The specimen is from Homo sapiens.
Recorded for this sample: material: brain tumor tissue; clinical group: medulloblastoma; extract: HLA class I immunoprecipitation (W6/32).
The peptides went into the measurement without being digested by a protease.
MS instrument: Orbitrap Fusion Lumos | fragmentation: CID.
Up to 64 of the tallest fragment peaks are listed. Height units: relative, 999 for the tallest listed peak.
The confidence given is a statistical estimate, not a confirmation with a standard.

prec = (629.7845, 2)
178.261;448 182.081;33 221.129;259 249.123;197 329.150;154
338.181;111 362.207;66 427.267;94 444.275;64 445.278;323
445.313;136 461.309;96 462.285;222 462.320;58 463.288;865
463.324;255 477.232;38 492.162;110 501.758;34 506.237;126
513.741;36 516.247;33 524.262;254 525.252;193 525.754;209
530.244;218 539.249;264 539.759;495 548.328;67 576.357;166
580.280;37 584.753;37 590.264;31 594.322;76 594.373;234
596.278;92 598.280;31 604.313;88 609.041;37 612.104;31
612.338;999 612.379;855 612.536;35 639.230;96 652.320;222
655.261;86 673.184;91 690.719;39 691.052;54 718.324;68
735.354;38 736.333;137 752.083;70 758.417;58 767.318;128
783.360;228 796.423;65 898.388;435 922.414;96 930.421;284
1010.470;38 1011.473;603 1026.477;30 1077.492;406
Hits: {"MTFQM(ox)KFFY": "65%", "M(ox)TFQMKFFY": "35%"}
Too few site-determining ions to place the modification firmly.
Interpreted peaks (top candidate): {"182.081": "y1", "329.150": "y2", "513.741": "y7 2+", "530.244": "b8-H2O 2+", "539.249": "b8 2+", "604.313": "y4", "655.261": "b5", "783.360": "b6", "930.421": "b7", "1026.477": "y7", "1077.492": "b8"}
Another precursor seems to contribute: TFIDMQWRY, charge 2, m/z 630.30; its peaks: b2 249.123, y2 338.181, b3 362.207, b4 477.232, y3 524.262, y4 652.320, b6 736.333, y6 898.388, b7 922.414, y7 1011.473